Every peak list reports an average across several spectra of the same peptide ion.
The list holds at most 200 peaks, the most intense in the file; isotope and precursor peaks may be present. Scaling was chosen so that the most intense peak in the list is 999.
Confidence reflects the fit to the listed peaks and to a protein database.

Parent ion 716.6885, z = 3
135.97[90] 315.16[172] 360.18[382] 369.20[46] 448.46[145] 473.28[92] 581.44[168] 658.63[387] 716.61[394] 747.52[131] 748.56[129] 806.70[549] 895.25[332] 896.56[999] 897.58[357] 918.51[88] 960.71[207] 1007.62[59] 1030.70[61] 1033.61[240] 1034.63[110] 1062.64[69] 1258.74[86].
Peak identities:
* 360.18 = b3
* 369.20 = y3-H2O
* 473.28 = b4
* 581.44 = y5
* 658.63 = y12^2
* 895.25 = y16^2
* 896.56 = y8
* 897.58 = y8 13C
* 960.71 = y17^2
* 1033.61 = y9
* 1034.63 = y9 13C
* 1258.74 = y11
Likeliest peptide: DLMIVNM(+15.99)GPQHPSMHGVLR (confidence 0.90)
Molecular formula: C91H150N28O26S3; Cleavages seen: 8 of 18; From protein: NAD(P)H-quinone oxidoreductase subunit H, chloroplastic (ndhH, P25709); Protein positions: 9-27; Organism: Zea mays

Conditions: This one is from Zea mays. Peptide fragmentation: HCD. Fragments were measured at unit resolution, so match them within 0.5 m/z.